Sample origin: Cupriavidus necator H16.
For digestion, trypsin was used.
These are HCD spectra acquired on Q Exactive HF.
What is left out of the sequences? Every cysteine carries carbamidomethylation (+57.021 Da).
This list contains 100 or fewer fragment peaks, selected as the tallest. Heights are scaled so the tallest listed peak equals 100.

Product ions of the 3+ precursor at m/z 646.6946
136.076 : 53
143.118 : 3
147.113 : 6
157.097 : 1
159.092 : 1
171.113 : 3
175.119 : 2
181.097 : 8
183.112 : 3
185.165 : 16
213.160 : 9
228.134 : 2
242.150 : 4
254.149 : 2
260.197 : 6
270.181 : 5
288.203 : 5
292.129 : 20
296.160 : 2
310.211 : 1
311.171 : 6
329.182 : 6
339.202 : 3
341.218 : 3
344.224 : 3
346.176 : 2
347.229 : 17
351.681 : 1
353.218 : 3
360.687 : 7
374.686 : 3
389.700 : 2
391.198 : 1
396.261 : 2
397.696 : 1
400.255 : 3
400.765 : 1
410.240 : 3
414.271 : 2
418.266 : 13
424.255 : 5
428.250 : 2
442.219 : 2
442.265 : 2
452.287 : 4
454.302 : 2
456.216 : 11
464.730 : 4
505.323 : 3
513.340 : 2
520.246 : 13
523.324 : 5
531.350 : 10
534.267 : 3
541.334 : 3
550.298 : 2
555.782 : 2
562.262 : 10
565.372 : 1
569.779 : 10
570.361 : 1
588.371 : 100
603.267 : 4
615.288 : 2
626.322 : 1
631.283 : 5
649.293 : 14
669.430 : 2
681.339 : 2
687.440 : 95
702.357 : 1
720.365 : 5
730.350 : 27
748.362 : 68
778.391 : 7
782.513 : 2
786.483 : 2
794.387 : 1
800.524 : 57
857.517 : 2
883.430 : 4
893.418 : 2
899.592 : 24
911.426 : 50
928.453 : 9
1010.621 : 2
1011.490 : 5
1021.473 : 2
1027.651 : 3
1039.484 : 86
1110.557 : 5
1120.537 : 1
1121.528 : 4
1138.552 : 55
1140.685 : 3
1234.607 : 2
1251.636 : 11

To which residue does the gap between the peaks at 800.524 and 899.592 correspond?
The gap comes to 99.068. The residue that fits is valine (V), residue mass 99.068.

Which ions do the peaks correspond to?
588.371: y6, 687.440: y7, 1039.484: b9, 748.362: b7, 800.524: y8, 1138.552: b10, 136.076: Y immonium, 911.426: b8, 730.350: b7-H2O, 899.592: y9, 292.129: int. YQ, 347.229: y3, 185.165: int. VL-CO, 649.293: b6, 418.266: y4, 520.246: b9²⁺, 1251.636: b11, 456.216: b8²⁺, 531.350: y5, 569.779: b10²⁺, 562.262: b5, 213.160: int. VL, 147.113: y1, 260.197: y2, 329.182: int. GLAS, 270.181: int. LVG, 1110.557: a10, 1011.490: a9, 720.365: a7, 631.283: b6-H2O, 883.430: a8, 242.150: int. GLA, 1121.528: b10-NH3, 341.218: int. QVL, 1027.651: y10, 400.255: y4-H2O, 344.224: y7²⁺, 171.113: int. GL, 143.118: int. GL-CO, 374.686: b7²⁺, 505.323: y10-H2O²⁺, 534.267: a5, 1010.621: y10-NH3, 513.340: y5-H2O, 1234.607: b11-NH3, 228.134: int. QV, 1021.473: b9-H2O, 782.513: y8-H2O, 893.418: b8-H2O, 669.430: y7-H2O, 296.160: b3, 1120.537: b10-H2O, 626.322: b11²⁺, 570.361: y6-H2O, 157.097: int. VG, 391.198: int. VYQ, 400.765: y8²⁺

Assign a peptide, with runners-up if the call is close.
(-17.03)-QALEHSVYQVLVGLASIK 99%

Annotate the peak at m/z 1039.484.
The peak at m/z 1039.484 is b9: the first 9 residues (QALEHSVYQ), charge 1+.

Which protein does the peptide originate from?
ATPase involved in chromosome partitioning (parA2, Q0K5L8), residues 54 to 71.